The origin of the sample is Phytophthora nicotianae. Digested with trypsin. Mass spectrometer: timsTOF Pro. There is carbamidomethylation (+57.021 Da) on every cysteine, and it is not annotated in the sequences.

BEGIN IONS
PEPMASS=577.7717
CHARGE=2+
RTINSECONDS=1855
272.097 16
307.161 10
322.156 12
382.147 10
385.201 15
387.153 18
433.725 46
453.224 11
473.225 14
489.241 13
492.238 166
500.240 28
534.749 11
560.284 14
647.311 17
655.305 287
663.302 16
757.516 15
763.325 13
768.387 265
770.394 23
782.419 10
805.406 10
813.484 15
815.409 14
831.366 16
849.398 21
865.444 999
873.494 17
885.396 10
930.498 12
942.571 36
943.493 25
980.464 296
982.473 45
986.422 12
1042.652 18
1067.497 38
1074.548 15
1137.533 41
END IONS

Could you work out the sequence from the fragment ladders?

Taking the precursor at m/z 577.7717 with its charge of 2+, we get a neutral mass of 1153.529 Da.

y ions read from the C-terminal end; the starting point is water plus a proton (19.018):
y 492.238: +473.220 = a gap of unknown composition
y 655.305: +163.067 = Y
y 768.387: +113.082 = L/I
y 865.444: +97.057 = P
y 980.464: +115.020 = D
y 1067.497: +87.033 = S
MH+ exceeds the last y ion by 87.04, corresponding to S

b ladder from the N-terminus, baseline proton = 1.007:
b 387.153: +386.146 = a gap of unknown composition
b 500.240: +113.087 = L/I
b 663.302: +163.062 = Y
Gap between the last b ion and the whole peptide (MH+, less water): 473.22 = a gap of unknown composition

The steps fix SSDPLY[473.220], where a mass stands for residues that they leave open. L = Leu or Ile.

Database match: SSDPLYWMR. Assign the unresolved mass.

Gap 473.220 -> WMR (473.221)
The whole peptide comes to 1153.523 Da, against 1153.529 measured.

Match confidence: 99%
Peaks accounted for: b4 (387.153), y3 (492.238), b5 (500.240), y4 (655.305), b6 (663.302), y5 (768.387), b7-H2O (831.366), y6 (865.444), y7 (980.464), y8 (1067.497)